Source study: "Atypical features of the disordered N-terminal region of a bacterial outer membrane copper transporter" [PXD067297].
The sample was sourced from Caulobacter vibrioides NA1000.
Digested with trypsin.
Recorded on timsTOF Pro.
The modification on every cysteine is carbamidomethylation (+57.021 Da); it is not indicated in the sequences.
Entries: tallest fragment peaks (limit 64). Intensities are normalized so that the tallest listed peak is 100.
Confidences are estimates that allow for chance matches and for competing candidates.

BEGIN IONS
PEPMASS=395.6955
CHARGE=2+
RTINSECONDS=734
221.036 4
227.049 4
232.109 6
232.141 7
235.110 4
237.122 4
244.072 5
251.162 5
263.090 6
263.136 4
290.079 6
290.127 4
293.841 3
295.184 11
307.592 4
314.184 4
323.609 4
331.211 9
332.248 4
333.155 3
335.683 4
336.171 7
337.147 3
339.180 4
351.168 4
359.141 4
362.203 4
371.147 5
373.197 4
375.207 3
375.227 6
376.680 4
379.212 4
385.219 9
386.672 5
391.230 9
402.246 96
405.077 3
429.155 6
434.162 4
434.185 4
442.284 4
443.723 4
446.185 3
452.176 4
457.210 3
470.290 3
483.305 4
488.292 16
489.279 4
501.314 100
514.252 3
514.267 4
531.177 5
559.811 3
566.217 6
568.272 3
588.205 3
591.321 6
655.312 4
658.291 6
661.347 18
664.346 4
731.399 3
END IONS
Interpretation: ECVAVGR (almost certain)
Modified residues: only the fixed ones; Calculated mass: 789.3803 Da; Intensity explained: 50%; Cleavages seen: 5 of 6; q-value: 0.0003; Neutral mass: 789.376 Da; Residues the ladder does not order: G6-R7
Identified fragments:
501.314 → y5
402.246 → y4
661.347 → y6
331.211 → y3
385.219 → y4-NH3
232.141 → y2
290.079 → b2
251.162 → y5 2+
314.184 → y3-NH3